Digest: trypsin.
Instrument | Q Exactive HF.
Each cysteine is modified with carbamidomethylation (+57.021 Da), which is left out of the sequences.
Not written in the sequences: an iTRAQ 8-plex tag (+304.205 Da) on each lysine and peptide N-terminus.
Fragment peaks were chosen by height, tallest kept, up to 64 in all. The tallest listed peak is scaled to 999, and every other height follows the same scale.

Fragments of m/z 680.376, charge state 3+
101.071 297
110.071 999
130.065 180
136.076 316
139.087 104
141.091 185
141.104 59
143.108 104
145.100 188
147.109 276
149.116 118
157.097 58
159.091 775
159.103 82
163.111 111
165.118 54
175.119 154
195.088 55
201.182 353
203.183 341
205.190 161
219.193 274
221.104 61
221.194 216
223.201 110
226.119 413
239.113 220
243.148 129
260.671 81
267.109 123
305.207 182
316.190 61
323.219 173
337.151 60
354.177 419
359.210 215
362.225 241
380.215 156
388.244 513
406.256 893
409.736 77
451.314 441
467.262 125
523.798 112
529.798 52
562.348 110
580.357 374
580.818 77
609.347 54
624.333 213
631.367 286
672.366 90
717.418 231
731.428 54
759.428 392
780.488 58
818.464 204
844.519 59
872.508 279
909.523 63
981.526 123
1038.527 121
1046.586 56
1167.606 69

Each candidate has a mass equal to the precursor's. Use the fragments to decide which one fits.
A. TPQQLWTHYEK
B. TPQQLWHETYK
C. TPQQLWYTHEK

Option: C; peptide: TPQQLWYTHEK. Tally of matched b and y ions: 8 for A, 7 for B and 12 for C.

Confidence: secure, 99%
Peaks accounted for:
mz,ion
110.071,imm H
406.256,b1
159.091,imm W
451.314,y1
354.177,internal PQQ
226.119,internal PQ
759.428,b4
580.357,y2
136.076,imm Y
101.071,imm Q
631.367,b3
872.508,b5
717.418,y3
239.113,internal TH
359.210,y3++
818.464,y4
267.109,internal HE
981.526,y5
562.348,y2-H2O
409.736,y4++
1167.606,y6
221.104,internal TH-H2O
844.519,a5
731.428,a4